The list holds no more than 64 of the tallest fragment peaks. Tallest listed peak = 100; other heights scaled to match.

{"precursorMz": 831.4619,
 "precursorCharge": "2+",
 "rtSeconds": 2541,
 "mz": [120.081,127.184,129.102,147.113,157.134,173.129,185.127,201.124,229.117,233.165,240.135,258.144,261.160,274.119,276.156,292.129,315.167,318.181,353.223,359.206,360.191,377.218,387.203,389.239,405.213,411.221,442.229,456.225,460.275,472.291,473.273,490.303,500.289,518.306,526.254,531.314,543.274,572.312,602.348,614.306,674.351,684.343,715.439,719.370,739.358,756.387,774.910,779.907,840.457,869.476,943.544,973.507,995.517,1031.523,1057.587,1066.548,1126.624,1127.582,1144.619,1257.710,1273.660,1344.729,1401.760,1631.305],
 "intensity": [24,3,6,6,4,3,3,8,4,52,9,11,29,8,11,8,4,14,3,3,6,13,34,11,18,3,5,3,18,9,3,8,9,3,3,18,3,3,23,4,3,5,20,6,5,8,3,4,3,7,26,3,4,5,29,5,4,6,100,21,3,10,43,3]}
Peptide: LFGSISNIDLAAAIEK
Confidence: confident
Molecular formula: C75H124N18O24 | Precursor mass error: +3.4 ppm | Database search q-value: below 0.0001 | Protein: Large ribosomal subunit protein bL9 (rplI, F0RHN5) | Residues: 89-104 | Neutral mass: 1660.909 Da | Order not shown by the fragments: I8-D9
Peak labels:
120.08,immonium F
129.10,y1-18
147.11,y1
157.13,internal-LA-28
173.13,internal-SI-28
185.13,internal-LA
201.12,internal-SI
229.12,internal-ID
233.17,a2
258.14,y2-18
261.16,b2
274.12,internal-FGS-18
276.16,y2
292.13,internal-FGS
315.17,internal-ISN
318.18,b3
377.22,a4
387.20,b4-18
389.24,y3
405.21,b4
460.28,y4
500.29,b5-18
531.31,y5
602.35,y6
715.44,y7
719.37,b7
774.91,y15(2+)
943.54,y9
1057.59,y10
1126.62,y11-18
1127.58,y11-17
1144.62,y11
1257.71,y12
1273.66,b13
1344.73,y13
1401.76,y14

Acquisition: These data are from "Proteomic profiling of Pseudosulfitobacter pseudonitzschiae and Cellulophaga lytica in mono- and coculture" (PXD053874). Species listed for the study: Cellulophaga lytica and Pseudosulfitobacter pseudonitzschiae. Conditions of this sample: material: cells from agar colonies; medium: RMAR agar (1.2% agar). The sample was digested using trypsin. Spectra were acquired by HCD fragmentation; the instrument was Orbitrap Exploris 480.